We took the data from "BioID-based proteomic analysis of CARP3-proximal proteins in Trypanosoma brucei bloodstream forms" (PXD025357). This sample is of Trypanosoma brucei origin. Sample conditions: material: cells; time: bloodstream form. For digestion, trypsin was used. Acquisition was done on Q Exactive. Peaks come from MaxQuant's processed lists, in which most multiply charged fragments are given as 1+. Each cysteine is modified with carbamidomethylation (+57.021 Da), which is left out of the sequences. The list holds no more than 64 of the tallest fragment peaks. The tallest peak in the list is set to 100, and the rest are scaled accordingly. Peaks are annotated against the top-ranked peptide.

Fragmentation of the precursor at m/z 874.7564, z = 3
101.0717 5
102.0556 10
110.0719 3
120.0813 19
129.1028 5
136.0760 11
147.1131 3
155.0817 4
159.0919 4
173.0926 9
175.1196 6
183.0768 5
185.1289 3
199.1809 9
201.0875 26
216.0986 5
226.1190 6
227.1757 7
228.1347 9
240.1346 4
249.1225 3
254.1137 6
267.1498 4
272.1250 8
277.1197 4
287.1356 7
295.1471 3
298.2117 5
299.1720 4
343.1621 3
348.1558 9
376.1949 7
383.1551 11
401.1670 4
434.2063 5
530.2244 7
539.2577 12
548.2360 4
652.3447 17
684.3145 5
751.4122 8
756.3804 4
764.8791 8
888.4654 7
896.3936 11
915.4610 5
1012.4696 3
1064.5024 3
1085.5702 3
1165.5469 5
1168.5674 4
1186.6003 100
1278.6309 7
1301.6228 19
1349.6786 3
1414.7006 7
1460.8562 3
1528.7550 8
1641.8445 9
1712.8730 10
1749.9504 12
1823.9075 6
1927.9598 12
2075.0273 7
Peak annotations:
| m/z | ion |
|---|---|
| 175.12 | y1 |
| 376.19 | y3 |
| 539.26 | y4 |
| 652.34 | y5 |
| 751.41 | y6 |
| 888.47 | y7 |
| 1186.60 | y10 |
| 1301.62 | y11 |
| 1414.70 | y12 |
| 1528.76 | y13 |
| 764.88 | y13²⁺ |
| 1641.84 | y14 |
| 1712.87 | y15 |
| 1927.96 | y17 |
| 2075.03 | y18 |
| 201.09 | b2 |
| 272.13 | b3 |
| 401.17 | b4 |
| 548.24 | b5 |
| 1823.91 | y16-NH3 |
| 183.08 | b2-H2O |
| 254.11 | b3-H2O |
| 383.16 | b4-H2O |
| 530.22 | b5-H2O |
| 102.06 | a1 |
| 173.09 | a2 |
| 185.13 | AI internal |
| 216.10 | SQ internal |
| 228.13 | IN internal |
| 249.12 | EF-CO internal |
| 267.15 | FF-CO internal |
| 277.12 | EF internal |
| 287.14 | SQA internal |
| 295.15 | FF internal |
| 299.17 | AIN internal |
| 343.16 | NLD internal |
| 348.16 | AEF internal |
| 434.21 | FSQA internal |
| 101.07 | imm Q |
| 110.07 | imm H |
| 120.08 | imm F |
| 136.08 | imm Y |
Proposed peptide: EAAEFFSQAINLDPSNHVLYSNR (very strong, 99%)
Modified residues: none
Formula: C116H172N32O38
Explained intensity: 79%
Bond coverage: 17 of 22
From protein: Stress-induced protein sti1, putative (Tb05.26K5.210, Q57ZX0)
Location: 21-43
Protein's organism: Trypanosoma brucei
Order not fixed by the main ion series: E1-A2, S7-Q8, P14-N16, S21-N22